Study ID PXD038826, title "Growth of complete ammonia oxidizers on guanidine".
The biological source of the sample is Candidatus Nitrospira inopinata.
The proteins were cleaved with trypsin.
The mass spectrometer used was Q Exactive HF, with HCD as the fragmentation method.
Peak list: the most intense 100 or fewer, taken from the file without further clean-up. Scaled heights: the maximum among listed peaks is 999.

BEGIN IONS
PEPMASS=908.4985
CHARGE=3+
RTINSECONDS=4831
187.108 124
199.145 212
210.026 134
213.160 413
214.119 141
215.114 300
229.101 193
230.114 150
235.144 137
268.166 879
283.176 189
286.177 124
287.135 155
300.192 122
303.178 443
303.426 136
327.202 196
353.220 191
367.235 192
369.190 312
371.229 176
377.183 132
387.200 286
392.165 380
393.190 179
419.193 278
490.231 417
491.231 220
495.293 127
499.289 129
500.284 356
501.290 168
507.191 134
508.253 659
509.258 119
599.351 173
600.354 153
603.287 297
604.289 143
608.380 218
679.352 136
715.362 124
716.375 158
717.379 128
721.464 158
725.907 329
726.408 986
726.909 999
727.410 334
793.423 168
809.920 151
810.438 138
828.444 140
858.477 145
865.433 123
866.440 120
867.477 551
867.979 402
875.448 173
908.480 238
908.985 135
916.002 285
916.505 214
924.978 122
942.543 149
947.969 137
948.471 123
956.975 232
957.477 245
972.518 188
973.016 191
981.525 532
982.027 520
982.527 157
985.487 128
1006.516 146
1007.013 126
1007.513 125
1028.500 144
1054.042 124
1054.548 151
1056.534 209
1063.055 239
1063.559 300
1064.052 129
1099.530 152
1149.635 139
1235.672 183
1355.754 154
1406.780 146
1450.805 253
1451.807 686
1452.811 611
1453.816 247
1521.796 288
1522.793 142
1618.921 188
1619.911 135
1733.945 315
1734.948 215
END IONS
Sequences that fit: {"LVSAQTDLLTVIHQVDPMYVVVSVP": "99%"}
Modified residues: none | Calculated monoisotopic mass: 2722.4615 Da | Bonds covered: 11 of 24 | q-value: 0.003 | Observed mass: 2722.474 Da
Peak identities: 213.16 -> b2, 268.17 -> VVS-18 internal, 286.18 -> VVS internal, 287.14 -> SAQ internal, 300.19 -> b3, 353.22 -> b4-18, 371.23 -> b4, 392.17 -> PMY internal, 491.23 -> PMYV internal, 499.29 -> b5, 507.19 -> DPMY internal, 715.36 -> b7, 810.44 -> b8-18, 828.44 -> b8, 858.48 -> b16-18^2+, 867.48 -> b16^2+, 867.98 -> b16^2+ M+1, 916.00 -> b17^2+, 916.51 -> b17^2+ M+1, 972.52 -> y9-18, 981.53 -> b18^2+, 982.03 -> b18^2+ M+1, 982.53 -> b18^2+ M+2, 1054.04 -> b19-18^2+, 1054.55 -> b19-18^2+ M+1, 1063.06 -> b19^2+, 1063.56 -> b19^2+ M+1, 1064.05 -> b19^2+ M+2, 1618.92 -> b15, 1733.95 -> b16, 1734.95 -> b16 M+1